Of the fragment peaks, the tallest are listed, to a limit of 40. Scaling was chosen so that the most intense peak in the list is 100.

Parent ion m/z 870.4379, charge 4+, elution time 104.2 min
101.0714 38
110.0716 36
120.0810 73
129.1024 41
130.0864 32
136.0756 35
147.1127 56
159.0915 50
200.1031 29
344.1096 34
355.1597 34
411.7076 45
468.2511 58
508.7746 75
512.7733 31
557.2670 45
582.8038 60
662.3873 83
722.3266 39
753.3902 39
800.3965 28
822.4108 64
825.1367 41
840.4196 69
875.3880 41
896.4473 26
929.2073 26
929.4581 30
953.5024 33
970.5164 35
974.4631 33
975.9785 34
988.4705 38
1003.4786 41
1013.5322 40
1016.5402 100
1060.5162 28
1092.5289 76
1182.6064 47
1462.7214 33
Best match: DRVDAPVSLATGIPCSHPSIPDSFPEQPAFLSK
Certainty: highly likely, 90%
Modifications: none | Formula: C155H240N40O49S | Theoretical neutral mass: 3477.7239 Da | Precursor mass error: -0.4 ppm | Share of listed intensity explained: 65% | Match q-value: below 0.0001 | Source protein: Reticulon-3 (Rtn3, Q9ES97) | Position in protein: 139-171 | Observed mass: 3477.722 Da | Stretches of unproven order: D1-A5, P6-V7, T11-G12, P14-I20, P21-F24, P25-Q27, P28-S32
Peaks accounted for:
mz,ion
101.0714,imm(Q)
110.0716,imm(H)
120.0810,imm(F)
129.1024,y1-H2O
130.0864,y1-NH3
147.1127,y1
355.1597,int PEQ
411.7076,b8-H2O++
468.2511,b9-H2O++
508.7746,y9++
512.7733,b10++
557.2670,b5
582.8038,b12-H2O++
662.3873,y6
753.3902,b7
822.4108,b8-H2O
840.4196,b8
953.5024,b9
1016.5402,y9
1092.5289,y20++
1182.6064,b12
1462.7214,y13

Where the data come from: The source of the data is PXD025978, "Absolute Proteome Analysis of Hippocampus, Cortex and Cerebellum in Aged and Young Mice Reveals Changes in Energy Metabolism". Organism of origin: Mus musculus. Sample details: strain: C57BL/10J; extract: SDS lysate, MED FASP LysC and trypsin digest. Proteins were digested with trypsin. Peptides were fragmented with HCD and the spectra were recorded on Q Exactive HF.